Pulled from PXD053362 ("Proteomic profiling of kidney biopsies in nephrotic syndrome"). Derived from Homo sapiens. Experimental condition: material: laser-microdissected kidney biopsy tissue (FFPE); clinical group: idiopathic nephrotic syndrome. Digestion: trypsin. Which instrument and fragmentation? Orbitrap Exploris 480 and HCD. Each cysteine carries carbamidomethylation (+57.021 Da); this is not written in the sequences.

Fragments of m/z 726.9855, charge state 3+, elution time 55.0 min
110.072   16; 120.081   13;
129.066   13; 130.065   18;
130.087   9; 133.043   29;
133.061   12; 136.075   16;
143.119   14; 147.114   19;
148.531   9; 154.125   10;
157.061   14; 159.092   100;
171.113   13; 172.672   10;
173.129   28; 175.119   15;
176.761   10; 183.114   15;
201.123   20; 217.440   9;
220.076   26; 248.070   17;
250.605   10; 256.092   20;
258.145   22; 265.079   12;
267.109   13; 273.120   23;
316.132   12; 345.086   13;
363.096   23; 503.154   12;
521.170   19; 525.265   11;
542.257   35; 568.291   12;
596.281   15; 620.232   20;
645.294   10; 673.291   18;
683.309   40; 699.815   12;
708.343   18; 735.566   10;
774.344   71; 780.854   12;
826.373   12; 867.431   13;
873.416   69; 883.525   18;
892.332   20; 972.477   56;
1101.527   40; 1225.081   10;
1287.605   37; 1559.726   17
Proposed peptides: {"CSDSAVSGQWEVVTMHEEK": 0.99}
Modified residues: only the fixed ones
Monoisotopic mass: 2177.9358 Da
Error: -0.5 ppm
Intensity explained: 71%
Backbone bonds with an ion: 13 of 18
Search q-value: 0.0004
Source protein: Flavin-containing monooxygenase 1 (FMO1, Q01740)
Residues: 116-134
Protein's organism: Homo sapiens
Observed mass: 2177.935 Da
Order not shown by the fragments: C1-S2, S4-A5, S7-G8, H16-E18
Fragment assignments:
110.072 → Imm-H
130.087 → y1-NH3+
133.043 → a1+
143.119 → int(AV-CO)
147.114 → y1+
159.092 → Imm-W
171.113 → int(AV)
173.129 → int(VT-CO)
183.114 → int(VT-H2O)
201.123 → int(VT)
220.076 → a2+
248.070 → b2+
258.145 → y2-H2O+
267.109 → int(HE)
273.120 → int(SGQ)
316.132 → int(WE)
345.086 → b3-H2O+
363.096 → b3+
503.154 → b5-H2O+
521.170 → b5+
542.257 → y4+
620.232 → b6+
673.291 → y5+
699.815 → y11-NH3++
708.343 → y11++
774.344 → y6+
873.416 → y7+
892.332 → b9+
972.477 → y8+
1101.527 → y9+
1287.605 → y10+
1559.726 → y13+